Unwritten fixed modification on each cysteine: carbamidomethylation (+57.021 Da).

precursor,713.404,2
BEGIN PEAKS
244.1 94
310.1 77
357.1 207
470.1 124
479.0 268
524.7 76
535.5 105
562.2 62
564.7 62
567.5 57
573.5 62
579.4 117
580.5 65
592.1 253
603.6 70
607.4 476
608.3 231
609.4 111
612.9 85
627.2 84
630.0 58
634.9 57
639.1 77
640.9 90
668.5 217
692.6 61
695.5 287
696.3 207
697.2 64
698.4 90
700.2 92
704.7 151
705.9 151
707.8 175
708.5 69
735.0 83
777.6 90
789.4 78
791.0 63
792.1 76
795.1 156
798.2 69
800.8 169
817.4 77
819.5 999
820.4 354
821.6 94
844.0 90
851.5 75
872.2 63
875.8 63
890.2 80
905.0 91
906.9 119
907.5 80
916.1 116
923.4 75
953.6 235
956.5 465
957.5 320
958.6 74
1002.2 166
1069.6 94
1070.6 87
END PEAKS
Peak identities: 244.1 is b2; 357.1 is b3; 470.1 is b4; 479.0 is y8++; 535.5 is y9++; 579.4 is a5; 607.4 is b5; 608.3 is b5 isotope; 704.7 is parent-H2O++; 817.4 is b7; 819.5 is y7; 820.4 is y7 isotope; 956.5 is y8; 957.5 is y8 isotope; 1069.6 is y9
Best hit: GWLIHPLGLYTR (high)
Mods: none | Theoretical neutral mass: 1424.7929 Da | Backbone bonds with an ion: 5 of 11 | Protein: Anion exchange protein (SLC4A1, Q2Z1P9) | Location: 670-681 | Taxon: Equus caballus | Observed mass: 1424.793 Da

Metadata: Species of origin: Equus caballus. Digestion enzyme: trypsin. Source instrument: Orbitrap Fusion. Low-resolution MS/MS; allow 0.5 m/z on fragment masses.